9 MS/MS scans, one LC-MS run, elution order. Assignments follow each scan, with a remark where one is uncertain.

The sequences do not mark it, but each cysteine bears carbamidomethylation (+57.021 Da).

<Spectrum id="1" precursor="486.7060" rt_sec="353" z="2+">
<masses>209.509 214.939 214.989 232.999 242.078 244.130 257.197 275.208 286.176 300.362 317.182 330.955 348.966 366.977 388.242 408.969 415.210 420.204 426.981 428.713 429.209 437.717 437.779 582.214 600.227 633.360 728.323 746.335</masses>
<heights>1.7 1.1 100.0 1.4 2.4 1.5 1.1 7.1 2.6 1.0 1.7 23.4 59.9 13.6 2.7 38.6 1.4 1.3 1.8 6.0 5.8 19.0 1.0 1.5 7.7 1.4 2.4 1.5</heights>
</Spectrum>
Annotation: 437.717 = prec-H3PO4++ | 600.227 = b6-H3PO4 | 275.208 = y2 | 242.078 = b3-H3PO4 | 728.323 = b7-H3PO4 | 317.182 = y5++ | 633.360 = y5 | 257.197 = y2-H2O
Peptide candidates: {"S(+79.97)GDDKDKK": 0.90}
Mass error: +1.4 ppm

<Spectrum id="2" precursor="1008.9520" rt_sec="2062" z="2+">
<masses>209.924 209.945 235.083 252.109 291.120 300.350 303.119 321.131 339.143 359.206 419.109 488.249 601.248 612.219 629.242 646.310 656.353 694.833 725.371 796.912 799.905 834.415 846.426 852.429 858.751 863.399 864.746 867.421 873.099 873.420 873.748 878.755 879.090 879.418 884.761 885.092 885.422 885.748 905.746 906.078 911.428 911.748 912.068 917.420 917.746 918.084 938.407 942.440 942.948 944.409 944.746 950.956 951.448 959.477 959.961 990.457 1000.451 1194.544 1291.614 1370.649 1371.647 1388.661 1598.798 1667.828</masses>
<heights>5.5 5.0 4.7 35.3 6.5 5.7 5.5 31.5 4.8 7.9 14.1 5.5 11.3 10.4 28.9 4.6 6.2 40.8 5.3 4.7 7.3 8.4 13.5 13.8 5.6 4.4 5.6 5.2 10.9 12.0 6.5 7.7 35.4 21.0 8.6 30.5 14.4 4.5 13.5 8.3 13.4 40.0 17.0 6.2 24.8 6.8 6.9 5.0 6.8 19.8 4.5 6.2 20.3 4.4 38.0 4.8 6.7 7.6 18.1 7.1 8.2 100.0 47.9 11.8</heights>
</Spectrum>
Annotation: 1388.661 = y12 | 1598.798 = y14 | 694.833 = y12++ | 959.961 = prec-H3PO4++ | 252.109 = b2 | 321.131 = b3-H3PO4 | 629.242 = b5 | 1291.614 = y11 | 419.109 = b3 | 1667.828 = y15-H3PO4 | 601.248 = a5 | 612.219 = b5-NH3 | 834.415 = y15-H3PO4++ | 1371.647 = y12-NH3 | 359.206 = y3 | 1194.544 = y10 | 799.905 = y14++ | 1370.649 = y12-H2O | 1000.451 = prec-NH3++ | 488.249 = y4 | 725.371 = b7-H3PO4 | 235.083 = b2-NH3 | 646.310 = y11++
Peptide candidates: {"NHS(+79.97)PLPPPQTNHEEPSR": 0.90}
Mass error: +2.2 ppm

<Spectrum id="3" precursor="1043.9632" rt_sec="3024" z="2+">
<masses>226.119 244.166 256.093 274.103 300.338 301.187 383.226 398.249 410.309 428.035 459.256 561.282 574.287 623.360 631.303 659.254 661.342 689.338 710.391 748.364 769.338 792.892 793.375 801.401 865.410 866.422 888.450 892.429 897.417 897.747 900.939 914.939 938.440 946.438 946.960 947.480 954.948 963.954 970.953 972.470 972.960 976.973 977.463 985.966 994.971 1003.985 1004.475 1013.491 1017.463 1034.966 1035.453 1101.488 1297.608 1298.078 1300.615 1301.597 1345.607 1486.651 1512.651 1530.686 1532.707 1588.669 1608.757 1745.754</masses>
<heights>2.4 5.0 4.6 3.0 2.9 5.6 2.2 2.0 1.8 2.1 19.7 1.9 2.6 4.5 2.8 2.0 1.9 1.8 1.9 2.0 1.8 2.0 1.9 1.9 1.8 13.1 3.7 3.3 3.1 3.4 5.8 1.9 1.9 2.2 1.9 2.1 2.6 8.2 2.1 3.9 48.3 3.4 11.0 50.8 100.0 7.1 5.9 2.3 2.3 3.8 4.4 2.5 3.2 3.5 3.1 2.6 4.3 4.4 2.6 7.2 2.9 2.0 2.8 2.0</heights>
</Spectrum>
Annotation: 994.971 = prec-H3PO4++ | 459.256 = y5 | 866.422 = y17++ | 1530.686 = b15-H3PO4 | 900.939 = y18-H3PO4++ | 301.187 = y3 | 244.166 = y2 | 256.093 = int(ESG-H2O) | 1035.453 = prec-NH3++ | 972.470 = b9-H3PO4 | 1034.966 = prec-H2O++ | 888.450 = y10 | 1300.615 = y14 | 274.103 = int(ESG) | 631.303 = y7 | 574.287 = y6 | 1101.488 = b10-H3PO4 | 659.254 = b5 | 792.892 = y16++ | 1745.754 = b18-H3PO4 | 801.401 = y9 | 561.282 = b5-H3PO4 | 689.338 = b6-H3PO4
Peptide candidates: {"STS(+79.97)FRQGPEESGLGDGTGPK": 0.60, "S(+79.97)TSFRQGPEESGLGDGTGPK": 0.35}

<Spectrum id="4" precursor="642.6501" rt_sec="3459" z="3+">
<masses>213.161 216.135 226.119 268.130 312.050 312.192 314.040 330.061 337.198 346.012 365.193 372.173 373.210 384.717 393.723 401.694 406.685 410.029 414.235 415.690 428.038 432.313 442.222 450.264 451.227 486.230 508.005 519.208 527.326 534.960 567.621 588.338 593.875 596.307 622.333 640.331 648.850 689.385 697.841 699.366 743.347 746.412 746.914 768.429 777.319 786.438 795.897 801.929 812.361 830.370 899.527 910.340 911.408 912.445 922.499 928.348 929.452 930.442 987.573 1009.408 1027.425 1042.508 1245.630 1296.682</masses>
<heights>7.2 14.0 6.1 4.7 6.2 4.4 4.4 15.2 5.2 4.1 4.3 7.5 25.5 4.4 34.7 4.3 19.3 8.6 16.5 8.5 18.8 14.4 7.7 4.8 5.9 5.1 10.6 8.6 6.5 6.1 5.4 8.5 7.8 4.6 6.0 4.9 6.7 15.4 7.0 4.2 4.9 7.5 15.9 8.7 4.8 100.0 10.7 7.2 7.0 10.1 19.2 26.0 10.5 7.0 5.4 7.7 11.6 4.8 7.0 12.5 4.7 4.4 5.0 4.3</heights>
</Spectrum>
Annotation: 786.438 = y7 | 393.723 = y7++ | 910.340 = b8-H2O | 373.210 = y3 | 899.527 = y8 | 414.235 = int(PTSK) | 689.385 = y6 | 216.135 = int(SK) | 1009.408 = b9-H2O | 929.452 = b9-H3PO4 | 830.370 = b8-H3PO4 | 768.429 = y7-H2O | 588.338 = y5 | 928.348 = b8 | 213.161 = int(VL) | 640.331 = int(PTSKPE) | 743.347 = b7-H3PO4 | 450.264 = y8++ | 777.319 = b7-CH4SO | 1027.425 = b9 | 596.307 = b6-H3PO4 | 312.192 = b3 | 384.717 = y7-H2O++
Peptide candidates: {"TPLSQS(+79.97)M(+15.99)SVLPTSKPEK": 0.45, "T(+79.97)PLSQSM(+15.99)SVLPTSKPEK": 0.30, "TPLS(+79.97)QSM(+15.99)SVLPTSKPEK": 0.20}

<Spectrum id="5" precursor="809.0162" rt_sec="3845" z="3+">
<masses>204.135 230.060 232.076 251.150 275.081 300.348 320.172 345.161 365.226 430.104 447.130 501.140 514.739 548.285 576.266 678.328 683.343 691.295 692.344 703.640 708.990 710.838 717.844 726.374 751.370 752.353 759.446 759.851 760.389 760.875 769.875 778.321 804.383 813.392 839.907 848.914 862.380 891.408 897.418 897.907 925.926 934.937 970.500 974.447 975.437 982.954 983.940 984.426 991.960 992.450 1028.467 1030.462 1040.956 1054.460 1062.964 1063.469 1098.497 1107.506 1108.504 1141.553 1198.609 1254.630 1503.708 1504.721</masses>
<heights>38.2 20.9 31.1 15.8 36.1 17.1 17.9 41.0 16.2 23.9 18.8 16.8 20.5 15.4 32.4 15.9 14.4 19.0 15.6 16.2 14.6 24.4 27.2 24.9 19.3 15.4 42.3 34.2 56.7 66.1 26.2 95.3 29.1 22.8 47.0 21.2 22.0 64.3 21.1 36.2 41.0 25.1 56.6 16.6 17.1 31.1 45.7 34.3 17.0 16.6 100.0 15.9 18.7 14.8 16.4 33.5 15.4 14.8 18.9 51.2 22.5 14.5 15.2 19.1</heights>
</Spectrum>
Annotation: 1028.467 = y9 | 778.321 = y7 | 891.408 = y8 | 1141.553 = y10 | 983.940 = y18++ | 345.161 = b3 | 204.135 = y2 | 897.907 = y16++ | 275.081 = int(CN) | 576.266 = y5 | 232.076 = int(AC) | 769.875 = y14-H3PO4++ | 934.937 = y18-H3PO4++ | 726.374 = y13-H3PO4++ | 813.392 = y15-H3PO4++ | 862.380 = y15++ | 848.914 = y16-H3PO4++ | 514.739 = y9++ | 691.295 = y6 | 447.130 = int(CNGD) | 1040.956 = y19++ | 991.960 = y19-H3PO4++ | 251.150 = int(IH) | 1107.506 = y21-H3PO4++ | 1254.630 = y11 | 683.343 = y12-NH3++
Peptide candidates: {"IACNGDASSS(+79.97)QIIHISDENEGK": 0.60, "IACNGDASS(+79.97)SQIIHISDENEGK": 0.30, "IACNGDAS(+79.97)SSQIIHISDENEGK": 0.05}

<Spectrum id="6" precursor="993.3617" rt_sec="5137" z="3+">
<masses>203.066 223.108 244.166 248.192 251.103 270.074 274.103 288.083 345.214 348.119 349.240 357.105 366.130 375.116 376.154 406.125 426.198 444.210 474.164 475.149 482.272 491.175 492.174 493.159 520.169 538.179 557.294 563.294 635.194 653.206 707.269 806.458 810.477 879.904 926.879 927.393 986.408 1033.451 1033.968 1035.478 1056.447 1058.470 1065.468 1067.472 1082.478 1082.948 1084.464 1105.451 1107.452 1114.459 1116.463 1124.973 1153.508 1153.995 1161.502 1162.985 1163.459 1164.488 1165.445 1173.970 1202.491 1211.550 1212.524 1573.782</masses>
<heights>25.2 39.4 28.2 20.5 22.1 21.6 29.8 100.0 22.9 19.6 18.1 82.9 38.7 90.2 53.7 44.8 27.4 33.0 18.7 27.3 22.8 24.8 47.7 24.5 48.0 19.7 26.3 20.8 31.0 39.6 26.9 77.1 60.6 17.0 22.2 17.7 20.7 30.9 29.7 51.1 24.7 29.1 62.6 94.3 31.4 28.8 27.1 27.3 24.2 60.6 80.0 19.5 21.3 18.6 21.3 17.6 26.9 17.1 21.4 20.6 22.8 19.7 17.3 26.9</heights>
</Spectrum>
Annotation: 288.083 = b3 | 375.116 = b4 | 357.105 = b4-H2O | 806.458 = y7 | 1114.459 = y18-H3PO4++ | 520.169 = b5-H2O | 406.125 = int(EEM(+15.99)) | 653.206 = b6 | 366.130 = int(DSY) | 635.194 = b6-H2O | 244.166 = y2 | 491.175 = int(DPYD) | 345.214 = y3 | 482.272 = y4 | 926.879 = y15-H3PO4++ | 270.074 = b3-H2O | 563.294 = int(PQVHT) | 538.179 = b5 | 348.119 = int(DSY-H2O)
Peptide candidates: {"DGDSYDPYDFS(+79.97)DT(+79.97)EEEM(+15.99)PQVHTPK": 0.85}
Mass error: +2.4 ppm

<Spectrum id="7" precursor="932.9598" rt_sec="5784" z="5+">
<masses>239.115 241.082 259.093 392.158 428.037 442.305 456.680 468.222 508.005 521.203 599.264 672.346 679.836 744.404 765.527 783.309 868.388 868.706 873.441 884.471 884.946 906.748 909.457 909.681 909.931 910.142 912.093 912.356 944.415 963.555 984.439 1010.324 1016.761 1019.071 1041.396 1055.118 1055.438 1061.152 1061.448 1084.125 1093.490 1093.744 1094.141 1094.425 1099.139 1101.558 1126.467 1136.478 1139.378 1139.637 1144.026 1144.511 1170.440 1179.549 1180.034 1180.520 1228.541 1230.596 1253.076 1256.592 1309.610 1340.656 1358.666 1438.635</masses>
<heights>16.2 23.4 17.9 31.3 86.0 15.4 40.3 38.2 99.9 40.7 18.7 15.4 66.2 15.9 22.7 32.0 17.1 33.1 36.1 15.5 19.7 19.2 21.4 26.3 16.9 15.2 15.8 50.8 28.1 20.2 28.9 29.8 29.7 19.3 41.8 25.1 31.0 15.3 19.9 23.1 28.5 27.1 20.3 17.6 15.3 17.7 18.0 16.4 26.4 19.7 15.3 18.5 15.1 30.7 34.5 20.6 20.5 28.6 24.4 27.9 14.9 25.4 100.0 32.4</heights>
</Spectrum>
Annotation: 912.356 = b8-H3PO4 | 1041.396 = b9-H3PO4 | 521.203 = b9-H3PO4++ | 456.680 = b8-H3PO4++ | 468.222 = b4 | 873.441 = y7 | 783.309 = b7-H3PO4 | 392.158 = b7-H3PO4++ | 1179.549 = y20-H3PO4++ | 1010.324 = b8 | 1016.761 = y25+++ | 1230.596 = y10 | 944.415 = y23+++ | 1139.378 = b9 | 1055.118 = y26+++ | 1253.076 = y21-H3PO4++ | 241.082 = int(EE-H2O) | 1228.541 = y20++ | 599.264 = b5 | 259.093 = int(EE) | 1101.558 = y9 | 239.115 = b2 | 744.404 = y6 | 672.346 = y11++ | 1144.026 = y19-H3PO4++ | 1170.440 = b10-H3PO4 | 1309.610 = y22-H3PO4++
Peptide candidates: {"HTTQMS(+79.97)DEEEDDDGCDLFADS(+79.97)EKEEEDIEDIEENTRPK": 0.99}
Mass error: +3.5 ppm

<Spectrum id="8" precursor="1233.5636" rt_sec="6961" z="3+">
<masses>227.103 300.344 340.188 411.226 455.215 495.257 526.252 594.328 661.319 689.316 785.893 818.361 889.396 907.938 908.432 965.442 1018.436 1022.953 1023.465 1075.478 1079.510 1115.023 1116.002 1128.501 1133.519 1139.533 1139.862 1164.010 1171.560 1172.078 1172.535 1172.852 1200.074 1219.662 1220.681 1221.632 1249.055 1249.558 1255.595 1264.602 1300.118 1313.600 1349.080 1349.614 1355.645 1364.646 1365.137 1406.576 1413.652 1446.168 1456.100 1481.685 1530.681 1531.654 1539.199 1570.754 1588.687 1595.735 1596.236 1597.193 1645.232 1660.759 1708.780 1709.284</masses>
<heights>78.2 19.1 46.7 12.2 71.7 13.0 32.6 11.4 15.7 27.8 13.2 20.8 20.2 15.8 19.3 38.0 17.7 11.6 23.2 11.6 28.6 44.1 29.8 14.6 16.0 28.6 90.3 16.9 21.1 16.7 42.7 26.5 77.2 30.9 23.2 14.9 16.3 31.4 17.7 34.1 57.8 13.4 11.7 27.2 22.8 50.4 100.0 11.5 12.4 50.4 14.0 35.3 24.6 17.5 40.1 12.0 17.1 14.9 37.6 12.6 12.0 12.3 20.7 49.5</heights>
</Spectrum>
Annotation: 1365.137 = y25-H3PO4++ M+1 | 1200.074 = y22-H3PO4++ | 455.215 = int(PELD) | 1300.118 = y24-H3PO4++ | 1364.646 = y25-H3PO4++ | 1446.168 = y26-H3PO4++ | 1709.284 = y31-H3PO4++ M+1 | 340.188 = int(IPE) | 1115.023 = y20-H3PO4++ | 1539.199 = y28-H3PO4++ | 965.442 = y17-H3PO4++ | 1596.236 = y29-H3PO4++ M+1 | 1481.685 = y27-H3PO4++ | 1264.602 = y23-H3PO4++ | 526.252 = int(PELDA) | 1249.558 = y22++ M+1 | 1079.510 = y19-H3PO4++ | 689.316 = int(PELDAY) | 1530.681 = y27++ | 1171.560 = y21-H3PO4++ | 1708.780 = y31-H3PO4++ | 908.432 = y16-H3PO4++ M+1 | 1164.010 = y20++ | 1249.055 = y22++ | 907.938 = y16-H3PO4++ | 1595.735 = y29-H3PO4++ | 1128.501 = y19++ | 1313.600 = y23++ | 785.893 = y14-H3PO4++ | 411.226 = b4 | 1570.754 = y14-H3PO4 | 1349.080 = y24++ | 1022.953 = y18-H3PO4++
Peptide candidates: {"AIPELDAYEAEGLALDDEDVEELTAS(+79.97)QREAAER": 0.65, "AIPELDAYEAEGLALDDEDVEELT(+79.97)ASQREAAER": 0.30}

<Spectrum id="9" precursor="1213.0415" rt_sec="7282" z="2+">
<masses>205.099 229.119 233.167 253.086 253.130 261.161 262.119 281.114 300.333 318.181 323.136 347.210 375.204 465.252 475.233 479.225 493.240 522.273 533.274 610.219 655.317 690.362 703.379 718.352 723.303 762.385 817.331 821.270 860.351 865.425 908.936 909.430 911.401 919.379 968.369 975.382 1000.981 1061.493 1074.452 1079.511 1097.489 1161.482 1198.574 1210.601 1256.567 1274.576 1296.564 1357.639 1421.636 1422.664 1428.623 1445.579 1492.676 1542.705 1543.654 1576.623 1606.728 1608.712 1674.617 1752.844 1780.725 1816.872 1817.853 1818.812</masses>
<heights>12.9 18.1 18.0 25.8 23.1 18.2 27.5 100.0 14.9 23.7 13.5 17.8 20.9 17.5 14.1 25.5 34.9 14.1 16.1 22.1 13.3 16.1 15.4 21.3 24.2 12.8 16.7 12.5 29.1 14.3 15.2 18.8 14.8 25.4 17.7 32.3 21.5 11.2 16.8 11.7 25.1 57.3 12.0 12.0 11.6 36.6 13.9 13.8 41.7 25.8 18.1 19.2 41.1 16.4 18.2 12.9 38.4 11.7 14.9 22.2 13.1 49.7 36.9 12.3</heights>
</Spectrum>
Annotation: 1161.482 = y12 | 1816.872 = y18 | 1421.636 = y14 | 1492.676 = y15 | 1606.728 = y16 | 1274.576 = y13 | 975.382 = y10 | 860.351 = y9 | 253.086 = y2 | 1097.489 = y12-CH4SO | 723.303 = y8 | 610.219 = y7 | 1000.981 = y20++ | 909.430 = y18++ M+1 | 1074.452 = y11 | 908.936 = y18++ | 1357.639 = y14-CH4SO | 1256.567 = y13-H2O
Peptide candidates: {"GISS(+79.97)PSPINAFLSVDHLGGGGESM(+15.99)": 0.80, "GIS(+79.97)SPSPINAFLSVDHLGGGGESM(+15.99)": 0.15}

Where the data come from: Sample: Homo sapiens. Sample details: strain: Jurkat (CD22BBz CAR clone) co-incubated with NALM6; material: cells; time: 15 min co-incubation; extract: phosphopeptides (TiO2 and Fe-NTA enrichment); fraction: high pH fraction 11. For digestion, trypsin was used. The peptide ions were fragmented by HCD; the mass spectrometer was Q Exactive HF-X.